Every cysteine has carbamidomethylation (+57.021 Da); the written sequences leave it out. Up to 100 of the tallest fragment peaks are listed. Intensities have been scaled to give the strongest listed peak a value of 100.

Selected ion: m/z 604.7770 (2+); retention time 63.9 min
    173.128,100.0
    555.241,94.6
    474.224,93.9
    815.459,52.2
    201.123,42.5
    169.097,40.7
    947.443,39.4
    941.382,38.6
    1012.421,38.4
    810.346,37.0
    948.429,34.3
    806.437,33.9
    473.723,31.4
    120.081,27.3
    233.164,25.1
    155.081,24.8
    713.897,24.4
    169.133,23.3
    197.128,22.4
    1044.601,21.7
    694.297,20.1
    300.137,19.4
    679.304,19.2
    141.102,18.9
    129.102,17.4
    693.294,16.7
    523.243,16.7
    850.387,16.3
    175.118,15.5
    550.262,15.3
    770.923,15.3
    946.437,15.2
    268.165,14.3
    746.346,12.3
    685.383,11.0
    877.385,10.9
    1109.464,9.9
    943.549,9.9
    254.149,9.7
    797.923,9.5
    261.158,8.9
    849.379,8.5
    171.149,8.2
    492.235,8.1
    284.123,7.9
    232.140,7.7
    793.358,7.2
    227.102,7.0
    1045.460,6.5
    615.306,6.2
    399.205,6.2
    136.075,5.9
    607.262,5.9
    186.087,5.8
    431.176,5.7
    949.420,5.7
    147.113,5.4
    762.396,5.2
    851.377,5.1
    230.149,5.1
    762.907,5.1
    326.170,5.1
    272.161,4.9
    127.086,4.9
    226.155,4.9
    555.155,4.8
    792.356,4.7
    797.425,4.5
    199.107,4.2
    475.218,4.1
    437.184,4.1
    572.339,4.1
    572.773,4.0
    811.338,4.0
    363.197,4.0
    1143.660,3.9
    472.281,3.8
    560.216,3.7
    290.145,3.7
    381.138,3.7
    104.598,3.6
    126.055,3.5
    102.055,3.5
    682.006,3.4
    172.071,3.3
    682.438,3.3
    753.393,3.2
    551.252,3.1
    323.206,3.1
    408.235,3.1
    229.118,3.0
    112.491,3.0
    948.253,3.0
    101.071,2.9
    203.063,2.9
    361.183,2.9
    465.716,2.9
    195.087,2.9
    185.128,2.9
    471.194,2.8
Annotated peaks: y(1) = 175.118 | y(2) = 290.145 | y(3) = 437.184 | y(4) = 550.262 | y(5) = 679.304 | y(6) = 810.346 | y(7) = 941.382 | y(7)^2+ = 471.194 | y(8) = 1012.421 | y(9) = 1109.464 | y(9)^2+ = 555.241 | b(2) = 197.128 | b(3) = 268.165 | b(4) = 399.205 | y(5)-CH4SO = 615.306 | y(6)-CH4SO = 746.346 | y(7)-CH4SO = 877.385 | y(8)-CH4SO = 948.429 | y(9)-CH4SO^2+ = 523.243 | a(2) = 169.133 | p-CH4SO^2+ = 572.773 | int(PAM) = 300.137 | int(PAMM) = 431.176 | int(PAMME) = 560.216 | immonium E = 102.055
Potential peptides:
- VPAMMELM(+15.99)DR [99%]
Modified residues: oxidation on M8; Chemical formula: C49H85N13O16S3; Precursor mass error: -0.4 ppm; Bonds covered: 9 of 9; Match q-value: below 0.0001

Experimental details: The sample originates from Marchantia polymorpha. Experimental condition: run type: fraction series; material: thallus with rhizoids; pooled conditions: Tak-1, Tak-2, Mpfer-1, Mpmri-1; extract: strong cation exchange fractionation; fraction: SCX fraction 8. Protease used: trypsin. The instrument was Q Exactive Plus, and the fragmentation method was HCD.